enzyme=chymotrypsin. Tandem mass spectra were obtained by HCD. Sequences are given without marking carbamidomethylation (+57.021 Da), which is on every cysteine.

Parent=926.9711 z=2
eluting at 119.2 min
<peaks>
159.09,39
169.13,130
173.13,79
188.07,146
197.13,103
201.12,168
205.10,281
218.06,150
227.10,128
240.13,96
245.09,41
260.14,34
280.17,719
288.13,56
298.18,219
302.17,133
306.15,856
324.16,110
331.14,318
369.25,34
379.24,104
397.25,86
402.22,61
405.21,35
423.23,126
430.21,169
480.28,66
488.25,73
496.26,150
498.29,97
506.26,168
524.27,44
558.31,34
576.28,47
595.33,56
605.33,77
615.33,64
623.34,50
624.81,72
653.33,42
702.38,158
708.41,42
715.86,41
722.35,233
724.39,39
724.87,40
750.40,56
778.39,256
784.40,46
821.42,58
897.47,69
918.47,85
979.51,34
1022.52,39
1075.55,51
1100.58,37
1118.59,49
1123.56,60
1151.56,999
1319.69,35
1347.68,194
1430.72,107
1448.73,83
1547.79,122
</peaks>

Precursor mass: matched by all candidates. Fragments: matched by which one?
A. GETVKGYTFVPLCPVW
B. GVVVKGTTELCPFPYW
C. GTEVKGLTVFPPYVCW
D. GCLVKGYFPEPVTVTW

Candidate D, GCLVKGYFPEPVTVTW. Tally of matched b and y ions: 2 for A, 1 for B, 1 for C and 21 for D.

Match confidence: 98%
Fragment matches: 1151.56 = b10 | 306.15 = y2 | 280.17 = int(PVT-H2O) | 331.14 = b3 | 205.10 = y1 | 778.39 = b7 | 298.18 = int(PVT) | 1347.68 = b12 | 430.21 = b4 | 201.12 = int(VT) | 506.26 = y4 | 702.38 = y6 | 496.26 = int(KGYF) | 218.06 = b2 | 302.17 = int(TVT) | 169.13 = int(PV-CO) | 227.10 = int(PE) | 423.23 = int(PEPV) | 1547.79 = b14 | 324.16 = int(PEP) | 1430.72 = b13-H2O | 197.13 = int(PV) | 498.29 = int(PVTVT) | 397.25 = int(PVTV) | 1448.73 = b13 | 173.13 = int(VT-CO) | 605.33 = y5 | 488.25 = y4-H2O | 624.81 = b11++ | 615.33 = b6 | 402.22 = a4 | 1123.56 = a10 | 288.13 = y2-H2O | 750.40 = a7 | 1075.55 = y9 | 623.34 = int(PEPVTV) | 576.28 = b10++ | 524.27 = int(PEPVT) | 715.86 = b13-H2O++ | 724.87 = b13++ | 1022.52 = b9 | 159.09 = imm. W | 405.21 = y3 | 1319.69 = a12 | 558.31 = b5